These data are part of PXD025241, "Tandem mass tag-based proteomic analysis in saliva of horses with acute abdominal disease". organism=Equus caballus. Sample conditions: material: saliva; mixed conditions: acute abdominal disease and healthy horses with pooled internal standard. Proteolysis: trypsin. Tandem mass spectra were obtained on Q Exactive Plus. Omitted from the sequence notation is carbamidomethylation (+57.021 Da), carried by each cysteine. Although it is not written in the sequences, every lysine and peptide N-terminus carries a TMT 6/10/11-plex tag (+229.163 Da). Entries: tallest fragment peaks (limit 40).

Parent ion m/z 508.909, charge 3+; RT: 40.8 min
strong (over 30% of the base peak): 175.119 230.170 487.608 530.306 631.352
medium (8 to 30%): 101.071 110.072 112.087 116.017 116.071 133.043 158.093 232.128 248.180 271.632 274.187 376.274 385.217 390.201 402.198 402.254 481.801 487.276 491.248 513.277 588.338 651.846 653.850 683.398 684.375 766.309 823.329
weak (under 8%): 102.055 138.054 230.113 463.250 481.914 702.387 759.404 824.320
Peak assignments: 175.119 y1, 274.187 y2, 530.306 y4, 631.352 y5, 702.387 y6, 759.404 y7, 390.201 b1, 491.248 b2, 766.309 b4, 823.329 b5, 158.093 y1-NH3, 385.217 y3-NH3, 513.277 y4-NH3, 684.375 y6-H2O, 463.250 a2, 230.113 internal-GAT, 101.071 Q immonium, 112.087 R-NH3 immonium, 133.043 C(cam) immonium, 230.170 cleaved tag
Match: CTCDGATQQVR
Match confidence: confident, 99%
Formula: C56[13C]4H102N19[15N]O22S2; Share of listed intensity explained: 54%; Cleavages seen: 8 of 10; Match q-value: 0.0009; Source protein: Fc gamma binding protein (FCGBP, A0A3Q2I7S8); Location: 527-537